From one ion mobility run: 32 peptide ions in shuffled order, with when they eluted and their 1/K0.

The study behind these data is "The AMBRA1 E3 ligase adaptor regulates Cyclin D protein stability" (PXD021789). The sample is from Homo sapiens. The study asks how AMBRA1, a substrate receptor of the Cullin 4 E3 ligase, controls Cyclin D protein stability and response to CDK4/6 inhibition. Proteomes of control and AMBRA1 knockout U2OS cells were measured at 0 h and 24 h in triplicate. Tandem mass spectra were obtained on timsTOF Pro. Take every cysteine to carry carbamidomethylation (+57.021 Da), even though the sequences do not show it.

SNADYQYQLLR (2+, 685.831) RT 17.2 min; 1/K0 = 0.977
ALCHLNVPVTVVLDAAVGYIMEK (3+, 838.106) RT 41.1 min; 1/K0 = 0.973
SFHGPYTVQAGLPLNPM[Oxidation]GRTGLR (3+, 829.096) RT 30.8 min; 1/K0 = 0.956
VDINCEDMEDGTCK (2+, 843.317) RT 11.9 min; 1/K0 = 1.050
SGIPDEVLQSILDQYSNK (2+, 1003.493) RT 35.3 min; 1/K0 = 1.167
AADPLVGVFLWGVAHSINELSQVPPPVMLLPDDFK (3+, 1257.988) RT 47.0 min; 1/K0 = 1.194
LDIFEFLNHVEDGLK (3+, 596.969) RT 38.1 min; 1/K0 = 0.903
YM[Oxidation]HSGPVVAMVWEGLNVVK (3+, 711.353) RT 30.6 min; 1/K0 = 0.930
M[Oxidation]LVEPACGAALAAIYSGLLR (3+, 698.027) RT 35.9 min; 1/K0 = 1.021
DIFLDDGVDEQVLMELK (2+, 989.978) RT 33.6 min; 1/K0 = 1.176
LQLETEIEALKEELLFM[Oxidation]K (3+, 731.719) RT 36.0 min; 1/K0 = 0.985
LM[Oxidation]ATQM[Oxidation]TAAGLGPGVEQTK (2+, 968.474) RT 14.0 min; 1/K0 = 1.157
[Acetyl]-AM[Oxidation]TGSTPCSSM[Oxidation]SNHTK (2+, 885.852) RT 3.2 min; 1/K0 = 1.095
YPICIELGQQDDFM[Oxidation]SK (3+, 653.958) RT 18.9 min; 1/K0 = 0.946
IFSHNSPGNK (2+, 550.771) RT 16.0 min; 1/K0 = 0.876
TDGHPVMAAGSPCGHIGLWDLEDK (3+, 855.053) RT 22.4 min; 1/K0 = 0.977
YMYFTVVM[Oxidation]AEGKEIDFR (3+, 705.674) RT 37.7 min; 1/K0 = 1.004
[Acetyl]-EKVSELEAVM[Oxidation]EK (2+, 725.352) RT 20.3 min; 1/K0 = 1.025
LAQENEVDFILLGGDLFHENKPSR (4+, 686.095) RT 31.5 min; 1/K0 = 0.902
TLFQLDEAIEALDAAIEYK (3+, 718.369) RT 43.0 min; 1/K0 = 0.960
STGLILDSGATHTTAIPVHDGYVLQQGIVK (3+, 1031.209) RT 24.5 min; 1/K0 = 1.164
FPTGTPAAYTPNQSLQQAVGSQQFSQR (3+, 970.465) RT 47.7 min; 1/K0 = 1.195
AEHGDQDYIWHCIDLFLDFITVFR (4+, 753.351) RT 47.0 min; 1/K0 = 0.959
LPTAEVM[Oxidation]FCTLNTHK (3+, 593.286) RT 18.9 min; 1/K0 = 0.864
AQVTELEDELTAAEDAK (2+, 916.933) RT 23.2 min; 1/K0 = 1.125
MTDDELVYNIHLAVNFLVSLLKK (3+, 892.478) RT 47.0 min; 1/K0 = 1.104
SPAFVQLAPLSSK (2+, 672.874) RT 22.5 min; 1/K0 = 0.983
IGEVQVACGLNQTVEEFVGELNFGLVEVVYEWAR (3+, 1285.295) RT 47.2 min; 1/K0 = 1.231
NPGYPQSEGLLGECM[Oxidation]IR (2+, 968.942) RT 19.6 min; 1/K0 = 1.136
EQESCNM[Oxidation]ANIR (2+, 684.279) RT 2.8 min; 1/K0 = 0.935
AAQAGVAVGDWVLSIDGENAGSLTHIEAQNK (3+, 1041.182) RT 30.0 min; 1/K0 = 1.233
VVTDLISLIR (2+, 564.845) RT 28.5 min; 1/K0 = 0.886